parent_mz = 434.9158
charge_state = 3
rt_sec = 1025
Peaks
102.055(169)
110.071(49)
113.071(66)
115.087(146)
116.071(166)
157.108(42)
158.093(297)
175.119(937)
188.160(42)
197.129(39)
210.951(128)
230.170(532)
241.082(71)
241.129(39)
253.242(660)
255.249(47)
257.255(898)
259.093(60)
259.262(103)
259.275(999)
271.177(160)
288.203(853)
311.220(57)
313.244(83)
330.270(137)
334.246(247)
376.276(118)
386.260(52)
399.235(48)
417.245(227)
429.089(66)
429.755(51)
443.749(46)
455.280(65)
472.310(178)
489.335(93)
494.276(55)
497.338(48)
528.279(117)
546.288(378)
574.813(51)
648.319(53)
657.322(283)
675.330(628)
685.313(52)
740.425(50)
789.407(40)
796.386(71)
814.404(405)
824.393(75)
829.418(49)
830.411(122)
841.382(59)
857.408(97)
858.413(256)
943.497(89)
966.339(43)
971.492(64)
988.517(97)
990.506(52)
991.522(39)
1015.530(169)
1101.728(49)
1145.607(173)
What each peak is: 175.119 = y1 +R; 288.203 = y2 +L; 417.245 = y3 +E; 546.288 = y4 +E; 675.330 = y5 +E; 472.310 = b2 +NK(+229.16); 443.749 = b5^2 +REE; 1015.530 = b6 +E; 157.108 = y1-18; 158.093 = y1-17; 271.177 = y2-17; 399.235 = y3-18; 528.279 = y4-18; 657.322 = y5-18; 814.404 = y6-17; 455.280 = b2-17; 740.425 = b4-17; 241.082 = EE-18 internal; 259.093 = EE internal; 102.055 = imm(E); 230.170 = cleaved tag
Best match: NK(+229.16)REEELR, high
Elemental formula: C51[13C]4H96N17[15N]O18; Mass error: +0.1 ppm; Matched intensity: 49%; Backbone bonds with an ion: 6 of 7; Source protein: Myosin heavy chain (MGAL_10B062845, A0A8B6EPW8); Protein positions: 695-702; Protein's organism: Mytilus galloprovincialis; Measured neutral mass: 1301.726 Da

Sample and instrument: The sample was obtained from Mytilus galloprovincialis. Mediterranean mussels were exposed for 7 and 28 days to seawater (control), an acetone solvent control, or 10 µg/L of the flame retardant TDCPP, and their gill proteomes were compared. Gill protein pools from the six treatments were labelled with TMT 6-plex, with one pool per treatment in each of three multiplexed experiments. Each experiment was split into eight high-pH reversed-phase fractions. Sample conditions: run type: fraction series; material: gills; mixed conditions: control, solvent control (acetone) and TDCPP 10 µg/L at 7 and 28 days; extract: high pH reversed-phase peptide fraction; fraction: fraction 1. Enzymatic digestion was performed using trypsin. Acquired on LTQ Orbitrap Elite.